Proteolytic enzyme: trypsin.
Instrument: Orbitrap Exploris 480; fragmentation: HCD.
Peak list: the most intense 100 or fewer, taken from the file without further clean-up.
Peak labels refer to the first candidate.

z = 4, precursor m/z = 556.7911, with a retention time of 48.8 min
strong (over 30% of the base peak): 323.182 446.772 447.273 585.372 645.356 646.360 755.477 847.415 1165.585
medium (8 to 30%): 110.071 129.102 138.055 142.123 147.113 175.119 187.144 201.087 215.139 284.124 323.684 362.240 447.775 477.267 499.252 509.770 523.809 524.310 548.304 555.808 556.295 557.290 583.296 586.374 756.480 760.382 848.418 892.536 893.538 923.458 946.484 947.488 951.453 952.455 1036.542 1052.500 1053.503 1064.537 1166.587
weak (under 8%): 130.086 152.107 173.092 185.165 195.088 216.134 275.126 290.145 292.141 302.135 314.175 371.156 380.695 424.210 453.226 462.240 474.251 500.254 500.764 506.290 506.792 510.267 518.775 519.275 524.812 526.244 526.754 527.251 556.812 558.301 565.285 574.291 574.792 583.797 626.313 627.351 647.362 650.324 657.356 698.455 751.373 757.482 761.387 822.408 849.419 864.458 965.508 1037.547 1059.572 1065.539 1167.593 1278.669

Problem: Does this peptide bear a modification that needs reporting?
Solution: No modification to report.

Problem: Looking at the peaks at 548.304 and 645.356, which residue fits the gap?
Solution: Subtraction gives 97.052, which matches the residue mass of proline (P) (97.053).

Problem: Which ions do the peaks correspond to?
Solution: 147.113 is y1 +K | 362.240 is y3 +SK | 477.267 is y4 +D | 548.304 is y5 +A | 645.356 is y6 +P | 323.182 is y6 2+ | 760.382 is y7 +D | 380.695 is y7 2+ | 847.415 is y8 +S | 424.210 is y8 2+ | 946.484 is y9 +V | 1059.572 is y10 +L | 215.139 is b2 +LT | 864.458 is b8 | 965.508 is b9 +T | 1036.542 is b10 +A | 518.775 is b10 2+ | 1165.585 is b11 +E | 583.296 is b11 2+ | 1278.669 is b12 +L | 129.102 is y1-H2O | 130.086 is y1-NH3 | 627.351 is y6-H2O | 314.175 is y6-H2O 2+ | 474.251 is b9-H2O 2+ | 509.770 is b10-H2O 2+ | 574.291 is b11-H2O 2+ | 187.144 is a2 | 173.092 is internal-TA | 201.087 is internal-AE | 216.134 is internal-SK | 284.124 is internal-DPA | 302.135 is internal-TAE | 371.156 is internal-SDPA | 499.252 is internal-PADSK | 626.313 is internal-PQVTAE | 110.071 is imm(H) | 323.684 is y6 2+ 13C | 500.254 is internal-PADSK 13C | 510.267 is b10-H2O 2+ 13C | 519.275 is b10 2+ 13C | 574.792 is b11-H2O 2+ 13C | 583.797 is b11 2+ 13C | 646.360 is y6 13C | 647.362 is y6 13C2 | 761.387 is y7 13C | 848.418 is y8 13C | 849.419 is y8 13C2 | 947.488 is y9 13C | 1037.547 is b10 13C | 1166.587 is b11 13C | 1167.593 is b11 13C2

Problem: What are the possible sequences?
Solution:
1) LTTSHPQVTAELVSDPADSKK [99%]
Probably co-isolated: AM[Oxidation]HGLPVTIR (2+, m/z 555.81): 175.119 is y1 | 526.244 is b5 | 585.372 is y5 | 698.455 is y6 | 755.477 is y7 | 892.536 is y8